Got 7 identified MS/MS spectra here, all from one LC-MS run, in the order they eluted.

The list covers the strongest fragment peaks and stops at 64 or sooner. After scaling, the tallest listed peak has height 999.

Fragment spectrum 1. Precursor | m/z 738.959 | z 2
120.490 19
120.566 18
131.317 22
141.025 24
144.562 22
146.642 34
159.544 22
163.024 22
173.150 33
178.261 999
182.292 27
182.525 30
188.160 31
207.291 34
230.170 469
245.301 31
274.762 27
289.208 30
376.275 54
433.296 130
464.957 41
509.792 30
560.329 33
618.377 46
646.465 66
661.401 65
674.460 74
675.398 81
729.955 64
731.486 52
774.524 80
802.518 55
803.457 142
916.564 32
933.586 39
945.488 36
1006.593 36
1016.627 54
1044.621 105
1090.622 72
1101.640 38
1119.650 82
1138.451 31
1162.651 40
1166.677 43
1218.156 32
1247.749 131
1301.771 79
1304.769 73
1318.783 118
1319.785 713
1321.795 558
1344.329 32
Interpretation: (+229.16)-SK(+229.16)GAGGQGK(+229.16) - 99%
Peak labels: intact tag = 230.170, y7 = 803.457, y2 = 433.296, b7 = 1044.621, y5 = 675.398, a4 = 774.524, b2 = 674.460, a2 = 646.465, prec-H2O++ = 729.955, b4 = 802.518, y1 = 376.275, a7 = 1016.627, b3 = 731.486, y4 = 618.377, b8 = 1101.640, b6 = 916.564, a1 = 289.208

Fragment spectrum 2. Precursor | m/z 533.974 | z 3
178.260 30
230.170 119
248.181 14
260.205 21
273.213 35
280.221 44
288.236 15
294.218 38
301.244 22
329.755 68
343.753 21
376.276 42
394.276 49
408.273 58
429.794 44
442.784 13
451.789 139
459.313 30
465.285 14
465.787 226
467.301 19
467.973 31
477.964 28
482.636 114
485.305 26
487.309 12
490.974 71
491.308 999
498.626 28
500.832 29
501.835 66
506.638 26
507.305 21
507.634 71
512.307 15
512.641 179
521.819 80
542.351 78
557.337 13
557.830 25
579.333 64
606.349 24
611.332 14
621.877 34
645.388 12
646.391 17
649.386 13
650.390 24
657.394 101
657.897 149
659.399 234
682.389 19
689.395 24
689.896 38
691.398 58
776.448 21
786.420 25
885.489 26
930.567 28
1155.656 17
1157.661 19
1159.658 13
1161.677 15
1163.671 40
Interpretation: (+229.16)-K(+229.16)VEDM(+15.99)M(+15.99)K(+229.16) - 90%
Peak labels: b4++ = 465.787, prec-CH4SO+++ = 512.641, intact tag = 230.170, b3++ = 408.273, y1 = 376.276, b1++ = 294.218, y2-CH4SO = 459.313, b4 = 930.567, y3-CH4SO = 606.349, b2++ = 343.753

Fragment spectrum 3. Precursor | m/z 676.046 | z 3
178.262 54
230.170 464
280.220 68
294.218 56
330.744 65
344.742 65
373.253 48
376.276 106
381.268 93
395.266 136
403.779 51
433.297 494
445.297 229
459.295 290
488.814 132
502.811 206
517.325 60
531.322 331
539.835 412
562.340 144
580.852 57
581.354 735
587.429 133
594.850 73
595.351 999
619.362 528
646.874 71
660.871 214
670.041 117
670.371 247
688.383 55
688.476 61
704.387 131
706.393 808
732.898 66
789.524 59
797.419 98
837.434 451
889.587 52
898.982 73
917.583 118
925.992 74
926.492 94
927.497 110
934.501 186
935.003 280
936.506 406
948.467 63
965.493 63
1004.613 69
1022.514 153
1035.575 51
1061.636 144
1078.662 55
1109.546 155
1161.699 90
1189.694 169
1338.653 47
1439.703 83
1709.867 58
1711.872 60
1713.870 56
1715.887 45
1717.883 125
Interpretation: (+229.16)-K(+229.16)TTQSGQMSGEGK(+229.16) - 99%
Peak labels: b7++ = 595.351, y5 = 706.393, y4 = 619.362, y2 = 433.297, intact tag = 230.170, y6 = 837.434, b6++ = 531.322, b4++ = 459.295, prec-NH3+++ = 670.371, b8++ = 660.871, b5++ = 502.811, b7 = 1189.694, y9 = 1109.546, y8 = 1022.514, y3 = 562.340, b6 = 1061.636, b3++ = 395.266, b1 = 587.429, b9++ = 704.387, b4 = 917.583, prec-H2O+++ = 670.041, y1 = 376.276, b11++ = 797.419, a7 = 1161.699, y12 = 1439.703, b5 = 1004.613, b10++ = 732.898, b2++ = 344.742, y7-NH3 = 948.467, y7 = 965.493, b2 = 688.476, b3 = 789.524, b1++ = 294.218, y5-H2O = 688.383, a4 = 889.587, y11 = 1338.653

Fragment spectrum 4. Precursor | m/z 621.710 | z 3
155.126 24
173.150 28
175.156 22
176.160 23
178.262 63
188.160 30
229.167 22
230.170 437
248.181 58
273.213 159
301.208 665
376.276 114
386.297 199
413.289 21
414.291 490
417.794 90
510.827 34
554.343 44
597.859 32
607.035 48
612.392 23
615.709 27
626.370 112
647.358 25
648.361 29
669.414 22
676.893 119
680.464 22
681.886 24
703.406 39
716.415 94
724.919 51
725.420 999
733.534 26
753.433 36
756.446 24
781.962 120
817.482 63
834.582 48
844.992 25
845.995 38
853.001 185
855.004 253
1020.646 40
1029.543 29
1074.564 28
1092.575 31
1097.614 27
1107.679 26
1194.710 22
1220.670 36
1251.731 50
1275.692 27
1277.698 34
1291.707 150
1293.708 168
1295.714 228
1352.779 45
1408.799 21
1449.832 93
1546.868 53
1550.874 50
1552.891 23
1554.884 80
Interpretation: (+229.16)-AIPTGSSGETK(+229.16)K(+229.16) - 99%
Peak labels: y10++ = 725.420, b1 = 301.208, b2 = 414.291, intact tag = 230.170, a2 = 386.297, a1 = 273.213, y11++ = 781.962, y9++ = 676.893, y1 = 376.276, y8++ = 626.370, y10-H2O++ = 716.415, y10 = 1449.832, y3++ = 417.794, y8 = 1251.731, y3 = 834.582, y9 = 1352.779, y6++ = 554.343, y5 = 1020.646, y5++ = 510.827, y7++ = 597.859, b9 = 1029.543, prec-H2O+++ = 615.709, y6 = 1107.679, y2 = 733.534, b6 = 756.446, b4 = 612.392, b5 = 669.414, y7 = 1194.710

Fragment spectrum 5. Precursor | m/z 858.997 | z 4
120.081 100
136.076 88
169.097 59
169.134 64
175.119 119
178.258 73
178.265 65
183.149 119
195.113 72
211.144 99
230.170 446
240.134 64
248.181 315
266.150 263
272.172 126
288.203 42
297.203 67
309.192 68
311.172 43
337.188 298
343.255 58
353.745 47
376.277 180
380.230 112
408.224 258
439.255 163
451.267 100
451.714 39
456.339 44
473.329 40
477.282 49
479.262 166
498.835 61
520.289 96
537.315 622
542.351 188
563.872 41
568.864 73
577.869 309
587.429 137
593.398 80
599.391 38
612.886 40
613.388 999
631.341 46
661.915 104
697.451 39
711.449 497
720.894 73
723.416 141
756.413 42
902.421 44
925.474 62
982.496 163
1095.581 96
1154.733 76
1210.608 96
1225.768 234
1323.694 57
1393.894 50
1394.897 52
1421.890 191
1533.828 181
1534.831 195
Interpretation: (+229.16)-K(+229.16)PAAGLSAAPVPPAAAAPLLDLGSDSVPPAPR - 99%
Peak labels: b9++ = 613.388, y5 = 537.315, b11++ = 711.449, intact tag = 230.170, b8++ = 577.869, internal PPAA = 337.188, internal PPA = 266.150, internal PPAAA = 408.224, b9 = 1225.768, y15 isotope = 1534.831, b11 = 1421.890, b7++ = 542.351, y15 = 1533.828, internal PPAAAA = 479.262, internal PLLD = 439.255, y10 = 982.496, y7 = 723.416, b1 = 587.429, y2 = 272.172, y1 = 175.119, internal PL-CO = 183.149, b10++ = 661.915, internal PL = 211.144, y12 = 1210.608, y11 = 1095.581, y5-NH3 = 520.289, b8 = 1154.733, b8-H2O++ = 568.864, internal PP = 195.113, internal PAA = 240.134, y9 = 925.474, b6++ = 498.835, internal PA = 169.097, y13 = 1323.694, a11 isotope = 1394.897, a11 = 1393.894, internal PAAA = 311.172

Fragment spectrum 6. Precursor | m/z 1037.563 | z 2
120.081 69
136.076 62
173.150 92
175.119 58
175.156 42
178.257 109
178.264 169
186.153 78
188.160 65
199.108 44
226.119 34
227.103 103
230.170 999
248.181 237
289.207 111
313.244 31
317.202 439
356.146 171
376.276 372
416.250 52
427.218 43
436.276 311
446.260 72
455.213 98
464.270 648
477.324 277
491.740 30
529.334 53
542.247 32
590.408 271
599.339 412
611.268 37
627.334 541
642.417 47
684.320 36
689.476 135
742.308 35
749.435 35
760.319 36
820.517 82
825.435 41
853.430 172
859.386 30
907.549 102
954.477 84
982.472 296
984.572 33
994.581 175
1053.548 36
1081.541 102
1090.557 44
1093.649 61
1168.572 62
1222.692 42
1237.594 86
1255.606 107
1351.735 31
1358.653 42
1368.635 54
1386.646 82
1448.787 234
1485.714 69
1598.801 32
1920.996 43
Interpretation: (+229.16)-WLLLNDPEDASSGAK(+229.16) - 90%
Peak labels: intact tag = 230.170, y1 = 376.276, b2 = 529.334, b1 = 416.250, b3 = 642.417, y9 = 1090.557, y6 = 749.435, b6 = 984.572
Further peaks fit a co-eluting peptide: (+229.16)-SFYPEEVSSMVLTK(+229.16) (2+, m/z 1038.06): b2 = 464.270, y2 = 477.324, y3 = 590.408, b3 = 627.334, y4 = 689.476, y5 = 820.517, b5 = 853.430, y6 = 907.549, b6 = 982.472, y7 = 994.581, b7 = 1081.541, y8 = 1093.649, b8 = 1168.572, y9 = 1222.692, b9 = 1255.606, y10 = 1351.735, b10 = 1386.646, y11 = 1448.787, b11 = 1485.714, b12 = 1598.801

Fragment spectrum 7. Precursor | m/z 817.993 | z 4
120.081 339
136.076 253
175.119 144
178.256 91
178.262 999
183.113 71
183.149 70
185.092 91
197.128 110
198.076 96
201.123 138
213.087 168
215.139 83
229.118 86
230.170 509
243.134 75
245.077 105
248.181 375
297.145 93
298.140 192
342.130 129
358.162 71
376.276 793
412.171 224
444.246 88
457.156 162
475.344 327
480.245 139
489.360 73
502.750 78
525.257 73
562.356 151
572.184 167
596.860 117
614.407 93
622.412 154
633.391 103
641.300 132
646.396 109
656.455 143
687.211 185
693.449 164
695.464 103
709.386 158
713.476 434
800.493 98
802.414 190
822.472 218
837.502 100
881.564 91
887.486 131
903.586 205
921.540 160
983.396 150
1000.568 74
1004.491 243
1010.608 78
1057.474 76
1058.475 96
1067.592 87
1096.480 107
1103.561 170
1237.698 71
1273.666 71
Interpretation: (+229.16)-VVVSVPAEVTVILLDIEGTTTPIAFVK(+229.16) - 90%
Peak labels: y1 = 376.276, intact tag = 230.170, b5 = 713.476, imm. F = 120.081, y2 = 475.344, y6 = 903.586, internal PAE = 298.140, y4 = 693.449, y3 = 622.412, b5-H2O = 695.464, b4 = 614.407, b7 = 881.564, b8 = 1010.608, internal DIE = 358.162

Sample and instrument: Sample organism: Cricetulus griseus. Recorded for this sample: tmt channels: CHO-K1-IgG cells, CHL-YN-IgG cells, lung tissue (triplicates); fraction: 12. Cleaved with trypsin. The peptide ions were fragmented by HCD; the mass spectrometer was Orbitrap Fusion Lumos.